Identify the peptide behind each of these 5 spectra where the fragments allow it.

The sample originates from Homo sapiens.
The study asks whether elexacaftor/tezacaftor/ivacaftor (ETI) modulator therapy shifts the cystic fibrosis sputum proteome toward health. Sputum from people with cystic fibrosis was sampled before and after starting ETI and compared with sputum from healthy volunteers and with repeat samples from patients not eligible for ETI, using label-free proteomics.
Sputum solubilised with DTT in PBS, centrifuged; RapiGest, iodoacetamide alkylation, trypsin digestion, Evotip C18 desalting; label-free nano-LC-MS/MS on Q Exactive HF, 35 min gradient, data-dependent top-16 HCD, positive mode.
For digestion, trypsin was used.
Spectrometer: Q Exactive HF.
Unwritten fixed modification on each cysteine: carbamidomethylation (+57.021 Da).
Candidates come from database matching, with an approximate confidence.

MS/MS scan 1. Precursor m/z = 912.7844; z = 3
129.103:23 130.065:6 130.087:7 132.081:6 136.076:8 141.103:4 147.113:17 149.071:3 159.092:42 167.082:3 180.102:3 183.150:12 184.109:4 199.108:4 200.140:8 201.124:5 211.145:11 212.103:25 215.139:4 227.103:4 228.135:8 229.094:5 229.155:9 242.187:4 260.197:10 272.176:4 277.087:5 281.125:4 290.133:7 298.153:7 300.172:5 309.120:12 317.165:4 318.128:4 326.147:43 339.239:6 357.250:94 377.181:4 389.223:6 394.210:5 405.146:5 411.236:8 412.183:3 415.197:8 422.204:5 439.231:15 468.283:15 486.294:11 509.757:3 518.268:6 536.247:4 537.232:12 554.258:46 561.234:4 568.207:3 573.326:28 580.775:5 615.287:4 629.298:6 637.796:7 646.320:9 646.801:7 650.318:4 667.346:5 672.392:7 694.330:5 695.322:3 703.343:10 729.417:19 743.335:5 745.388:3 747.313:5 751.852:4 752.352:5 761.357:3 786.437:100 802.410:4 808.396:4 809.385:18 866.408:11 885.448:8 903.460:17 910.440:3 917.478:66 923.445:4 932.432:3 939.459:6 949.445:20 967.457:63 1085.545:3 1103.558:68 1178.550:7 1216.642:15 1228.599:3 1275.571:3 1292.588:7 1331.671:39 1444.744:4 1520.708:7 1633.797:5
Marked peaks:
- y_1 +K, 147.113
- y_2 +L, 260.197
- y_3 +P, 357.250
- y_4 +E, 486.294
- y_5 +S, 573.326
- y_6 +V, 672.392
- y_7 +G, 729.417
- y_8 +G, 786.437
- y_9 +M, 917.478
- y_10 +W, 1103.558
- y_11 +I, 1216.642
- y_12 +D, 1331.671
- y_13 +I, 1444.744
- y_16(2+) +PNN, 885.448
- b_2 +KL, 242.187
- b_3 +M(ox), 389.223
- b_4 +E, 518.268
- b_5 +Q, 646.320
- b_6 +Y, 809.385
- b_7 +G, 866.408
- b_8 +T, 967.457
- b_10 +PN, 1178.550
- b_11 +N, 1292.588
- b_11(2+), 646.801
- b_12(2+) +I, 703.343
- b_13 +D, 1520.708
- b_14 +I, 1633.797
- b_15(2+) +W, 910.440
- y_1-H2O, 129.103
- y_1-NH3, 130.087
- y_3-H2O, 339.239
- y_4-H2O, 468.283
- y_10-H2O, 1085.545
- b_5-NH3, 629.298
- b_6-CH4SO, 745.388
- b_7-CH4SO, 802.410
- b_8-CH4SO, 903.460
- b_8-H2O, 949.445
- b_10-H2O(2+), 580.775
- b_11-CH4SO, 1228.599
- b_11-NH3, 1275.571
- b_11-H2O(2+), 637.796
- b_13-H2O(2+), 751.852
- b_14-H2O(2+), 808.396
- a_8, 939.459
- internal PL-CO, 183.150
- internal PN-CO, 184.109
- internal TP, 199.108
- internal NI-CO, 200.140
- internal PL, 211.145
- internal PN, 212.103
- internal EP, 227.103
- internal NI, 228.135
- internal NN, 229.094
- internal IW-CO, 272.176
- internal M(ox)E, 277.087
- internal WM-CO, 290.133
- internal IW, 300.172
- internal WM, 318.128
- internal PNN, 326.147
- internal M(ox)EQ, 405.146
- internal DIW, 415.197
- internal PNNI, 439.231
- internal PNNID, 554.258
- internal M(ox)EQY, 568.207
- internal PNNIDI, 667.346
- imm(Y), 136.076
- imm(W), 159.092
- b_13-H2O(2+) iso1, 752.352
Candidates: {"KLM(ox)EQYGTPNNIDIWMGGVSEPLK": "high"}

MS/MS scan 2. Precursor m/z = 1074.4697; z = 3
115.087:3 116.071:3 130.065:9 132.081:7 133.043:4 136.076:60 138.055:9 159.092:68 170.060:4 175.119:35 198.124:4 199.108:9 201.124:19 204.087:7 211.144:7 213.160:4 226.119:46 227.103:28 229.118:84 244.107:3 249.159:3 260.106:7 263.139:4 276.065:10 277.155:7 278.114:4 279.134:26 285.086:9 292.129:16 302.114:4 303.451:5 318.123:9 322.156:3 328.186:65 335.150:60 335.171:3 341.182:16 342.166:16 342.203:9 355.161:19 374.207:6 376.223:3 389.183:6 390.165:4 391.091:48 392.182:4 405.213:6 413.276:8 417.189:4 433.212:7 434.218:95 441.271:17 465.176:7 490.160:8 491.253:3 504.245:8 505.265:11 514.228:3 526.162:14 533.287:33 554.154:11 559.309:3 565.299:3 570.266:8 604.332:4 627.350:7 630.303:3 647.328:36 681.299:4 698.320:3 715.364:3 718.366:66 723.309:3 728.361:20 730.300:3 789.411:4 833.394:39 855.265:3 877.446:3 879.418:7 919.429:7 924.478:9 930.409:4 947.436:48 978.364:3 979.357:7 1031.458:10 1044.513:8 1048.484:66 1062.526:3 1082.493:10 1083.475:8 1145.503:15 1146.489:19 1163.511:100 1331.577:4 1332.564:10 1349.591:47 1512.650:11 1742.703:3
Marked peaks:
- y_1 +R, 175.119
- y_2 +C, 335.150
- y_3 +V, 434.218
- y_4 +V, 533.287
- y_5 +N, 647.328
- y_6 +A, 718.366
- y_7 +D, 833.394
- y_8 +N, 947.436
- y_9 +T, 1048.484
- y_10 +D, 1163.511
- y_11 +W, 1349.591
- y_12 +Y, 1512.650
- y_14 +DD, 1742.703
- b_2 +VE, 229.118
- b_3 +V, 328.186
- b_4 +L, 441.271
- b_5 +Y, 604.332
- b_7 +QG, 789.411
- b_9 +SW, 1062.526
- y_2-NH3, 318.123
- y_3-NH3, 417.189
- y_5-NH3, 630.303
- y_8-NH3, 930.409
- y_9-NH3, 1031.458
- y_10-H2O, 1145.503
- y_10-NH3, 1146.489
- y_11-H2O, 1331.577
- y_11-NH3, 1332.564
- b_6-NH3, 715.364
- b_9-H2O, 1044.513
- a_2, 201.124
- a_4, 413.276
- internal VL, 213.160
- internal WG, 244.107
- internal LY-CO, 249.159
- internal VC, 260.106
- internal CD, 276.065
- internal LY, 277.155
- internal YQ, 292.129
- internal WD, 302.114
- internal EVL, 342.203
- internal VLY, 376.223
- internal CDD, 391.091
- internal LYQ, 405.213
- internal DYW, 465.176
- internal VCDD, 490.160
- internal EVLY, 505.265
- internal CDDY, 554.154
- imm(C(cam)), 133.043
- imm(Y), 136.076
- imm(W), 159.092
Candidates: {"VEVLYQGSWGTVCDDYWDTNDANVVCR": "high"}

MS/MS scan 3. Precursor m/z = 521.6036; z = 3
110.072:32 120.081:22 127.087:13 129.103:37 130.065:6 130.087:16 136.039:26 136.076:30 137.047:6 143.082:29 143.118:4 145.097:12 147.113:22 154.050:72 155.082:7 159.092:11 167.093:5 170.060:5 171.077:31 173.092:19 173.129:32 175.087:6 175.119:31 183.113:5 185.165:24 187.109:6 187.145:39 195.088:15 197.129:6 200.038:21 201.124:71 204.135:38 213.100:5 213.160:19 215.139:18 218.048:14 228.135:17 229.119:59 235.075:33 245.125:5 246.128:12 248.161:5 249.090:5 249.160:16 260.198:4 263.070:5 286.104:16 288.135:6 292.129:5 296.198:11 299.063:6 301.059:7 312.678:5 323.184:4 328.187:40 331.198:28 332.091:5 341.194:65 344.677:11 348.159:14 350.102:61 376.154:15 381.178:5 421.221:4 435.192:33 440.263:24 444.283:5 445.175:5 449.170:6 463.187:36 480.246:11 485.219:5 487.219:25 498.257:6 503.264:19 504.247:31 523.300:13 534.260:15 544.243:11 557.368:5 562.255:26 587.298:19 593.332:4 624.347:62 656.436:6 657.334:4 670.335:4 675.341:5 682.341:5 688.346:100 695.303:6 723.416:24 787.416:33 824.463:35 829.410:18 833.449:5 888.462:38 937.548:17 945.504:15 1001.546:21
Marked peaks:
- y_1 +K, 147.113
- y_2 +G, 204.135
- y_3 +H, 341.194
- y_4 +V, 440.263
- y_5 +M(ox), 587.298
- y_6 +T, 688.346
- y_6(2+), 344.677
- y_7 +V, 787.416
- y_8 +T, 888.462
- y_9 +L, 1001.546
- b_2 +SM(ox), 235.075
- b_3 +D, 350.102
- b_4 +I, 463.187
- b_5 +V, 562.255
- b_6 +L, 675.341
- y_1-H2O, 129.103
- y_1-NH3, 130.087
- y_2-NH3, 187.109
- y_3-H2O, 323.184
- y_5-CH4SO, 523.300
- y_6-CH4SO, 624.347
- y_6-H2O, 670.335
- y_6-CH4SO(2+), 312.678
- y_7-CH4SO, 723.416
- y_8-CH4SO, 824.463
- y_9-CH4SO, 937.548
- b_2-CH4SO, 171.077
- b_3-CH4SO, 286.104
- b_3-H2O, 332.091
- b_4-H2O, 445.175
- b_5-CH4SO, 498.257
- b_5-H2O, 544.243
- b_6-H2O, 657.334
- a_4, 435.192
- a_5, 534.260
- internal DIV, 328.187
- internal VTM(ox), 348.159
- internal M(ox)DI, 376.154
- internal TM(ox)VH, 485.219
- imm(H), 110.072
Candidates: {"SM(ox)DIVLTVTM(ox)VHGK": "high"}

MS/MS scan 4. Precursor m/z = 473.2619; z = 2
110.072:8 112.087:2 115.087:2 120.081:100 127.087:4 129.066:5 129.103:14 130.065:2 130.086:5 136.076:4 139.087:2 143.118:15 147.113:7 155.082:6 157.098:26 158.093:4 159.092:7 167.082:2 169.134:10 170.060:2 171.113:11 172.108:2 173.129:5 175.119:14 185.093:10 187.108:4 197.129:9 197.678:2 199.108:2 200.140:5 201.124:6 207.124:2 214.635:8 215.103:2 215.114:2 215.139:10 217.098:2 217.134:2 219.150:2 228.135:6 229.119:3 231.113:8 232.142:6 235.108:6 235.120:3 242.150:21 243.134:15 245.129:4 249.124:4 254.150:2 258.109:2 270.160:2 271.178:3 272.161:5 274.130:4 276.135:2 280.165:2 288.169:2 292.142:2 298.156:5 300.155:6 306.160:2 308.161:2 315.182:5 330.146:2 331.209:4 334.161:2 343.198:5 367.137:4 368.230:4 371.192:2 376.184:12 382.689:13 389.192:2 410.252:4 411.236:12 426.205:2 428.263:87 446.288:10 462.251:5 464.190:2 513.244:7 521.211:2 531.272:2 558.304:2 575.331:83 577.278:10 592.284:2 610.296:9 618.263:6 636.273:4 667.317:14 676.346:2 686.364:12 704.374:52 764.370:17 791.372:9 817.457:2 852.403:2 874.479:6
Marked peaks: none made
Candidates: no peptide assigned

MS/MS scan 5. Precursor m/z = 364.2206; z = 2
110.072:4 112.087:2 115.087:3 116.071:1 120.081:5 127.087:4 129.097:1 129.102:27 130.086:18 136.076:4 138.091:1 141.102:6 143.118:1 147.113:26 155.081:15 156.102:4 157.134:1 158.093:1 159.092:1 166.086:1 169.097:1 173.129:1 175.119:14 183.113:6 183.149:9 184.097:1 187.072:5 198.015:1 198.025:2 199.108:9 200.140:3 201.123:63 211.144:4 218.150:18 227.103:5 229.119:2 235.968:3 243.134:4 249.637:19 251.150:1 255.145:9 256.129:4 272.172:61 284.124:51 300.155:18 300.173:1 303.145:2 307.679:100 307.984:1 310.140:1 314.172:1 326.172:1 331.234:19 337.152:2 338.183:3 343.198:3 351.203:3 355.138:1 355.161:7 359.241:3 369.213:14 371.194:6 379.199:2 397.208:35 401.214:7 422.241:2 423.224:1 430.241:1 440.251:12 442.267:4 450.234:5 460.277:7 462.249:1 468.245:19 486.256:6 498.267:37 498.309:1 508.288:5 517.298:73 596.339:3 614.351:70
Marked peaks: none made
Candidates: unassigned